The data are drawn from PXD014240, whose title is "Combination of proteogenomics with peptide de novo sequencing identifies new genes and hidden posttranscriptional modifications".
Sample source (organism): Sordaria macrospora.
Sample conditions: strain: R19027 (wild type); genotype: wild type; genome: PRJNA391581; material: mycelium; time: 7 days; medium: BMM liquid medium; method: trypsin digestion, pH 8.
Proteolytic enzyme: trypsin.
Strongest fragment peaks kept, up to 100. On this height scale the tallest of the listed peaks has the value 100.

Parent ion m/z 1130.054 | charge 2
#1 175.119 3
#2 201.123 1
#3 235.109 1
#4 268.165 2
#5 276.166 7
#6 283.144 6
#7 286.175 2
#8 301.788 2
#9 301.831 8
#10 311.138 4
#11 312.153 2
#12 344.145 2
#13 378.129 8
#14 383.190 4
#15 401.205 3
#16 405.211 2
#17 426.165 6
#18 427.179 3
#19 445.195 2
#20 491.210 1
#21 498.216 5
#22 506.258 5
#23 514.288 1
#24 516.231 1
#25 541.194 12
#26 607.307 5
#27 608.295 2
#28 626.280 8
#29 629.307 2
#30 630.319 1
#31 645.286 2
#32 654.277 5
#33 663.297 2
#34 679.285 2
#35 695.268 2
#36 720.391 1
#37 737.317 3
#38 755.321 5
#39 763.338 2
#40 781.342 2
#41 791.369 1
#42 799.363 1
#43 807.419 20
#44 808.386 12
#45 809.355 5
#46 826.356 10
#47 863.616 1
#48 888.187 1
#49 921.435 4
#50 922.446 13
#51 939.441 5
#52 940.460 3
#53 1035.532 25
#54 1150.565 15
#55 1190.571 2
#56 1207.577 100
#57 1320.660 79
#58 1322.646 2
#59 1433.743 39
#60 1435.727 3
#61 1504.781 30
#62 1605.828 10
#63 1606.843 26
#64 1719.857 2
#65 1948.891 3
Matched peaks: 175.119 y1, 201.123 int SL, 268.165 int LTA-H2O, 276.166 y2, 283.144 a2, 286.175 int LTA, 311.138 b2, 344.145 int DDL, 378.129 int FDD, 401.205 int DLTA, 405.211 y3, 426.165 b3, 445.195 int DDLT, 491.210 int FDDL, 506.258 y4, 541.194 b4, 607.307 y5, 626.280 a5, 654.277 b5, 720.391 y6, 737.317 b6-H2O, 755.321 b6, 807.419 y7, 826.356 b7, 921.435 b8-H2O, 922.446 y8, 939.441 b8, 1035.532 y9, 1150.565 y10, 1207.577 y11, 1320.660 y12, 1433.743 y13, 1504.781 y14, 1605.828 y15
First choice: YFDDLTAIIGDLDSLTTETR
Certainty: 99%
Calculated monoisotopic mass: 2258.0954 Da
Share of listed intensity explained: 81%
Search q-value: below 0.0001
Protein: Thiamine pyrophosphokinase (SMACR_05633, A0A8S8ZM02)
Taxon: Sordaria macrospora
Neutral mass: 2258.093 Da
Residues the ladder does not order: Y1-F2